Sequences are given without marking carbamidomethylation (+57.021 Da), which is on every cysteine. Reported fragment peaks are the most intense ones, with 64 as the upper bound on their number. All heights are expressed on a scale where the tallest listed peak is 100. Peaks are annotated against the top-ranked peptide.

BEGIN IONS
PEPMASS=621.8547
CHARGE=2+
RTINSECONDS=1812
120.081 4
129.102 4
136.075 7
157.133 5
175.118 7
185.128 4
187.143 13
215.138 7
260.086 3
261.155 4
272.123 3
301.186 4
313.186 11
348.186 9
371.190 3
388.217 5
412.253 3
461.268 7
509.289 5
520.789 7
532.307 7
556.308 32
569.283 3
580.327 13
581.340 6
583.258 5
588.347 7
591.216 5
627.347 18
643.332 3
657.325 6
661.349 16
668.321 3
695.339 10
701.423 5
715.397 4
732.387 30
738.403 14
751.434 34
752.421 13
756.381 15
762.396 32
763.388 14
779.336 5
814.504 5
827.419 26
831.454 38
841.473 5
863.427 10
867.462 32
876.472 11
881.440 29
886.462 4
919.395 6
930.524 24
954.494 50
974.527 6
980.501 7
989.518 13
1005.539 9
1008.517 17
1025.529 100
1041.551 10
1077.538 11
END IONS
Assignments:
831.454	y8
732.387	y7
930.524	y9
661.349	y6
313.186	b3
1041.551	y10-NH3
348.186	y3
520.789	y10-H2O++
461.268	y4
532.307	y5
157.133	a2
129.102	y1-H2O
185.128	b2
261.155	y2
272.123	int AEA
371.190	int VAEA
412.253	b4
Assignment: ALQVVAEALSNK (confidence 0.99)
Modifications: none; Chemical formula: C54H95N15O18; Error: -2.5 ppm; Intensity explained: 22%; Bonds covered: 9 of 11; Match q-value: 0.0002; Protein: Glutaredoxin (PPAR00522_LOCUS16076, A0A7S0VBN1); Position in protein: 37-48; Order not fixed by the main ion series: A1-L2, N11-K12

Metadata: The sample is from Polytomella sp. SAG 198.80. Recorded for this sample: strain: SAG 198.80; material: cells; medium: HBP medium with butyrate (1 gC/L); time: exponential growth phase. The digesting enzyme was trypsin. The spectra were recorded on Q Exactive HF.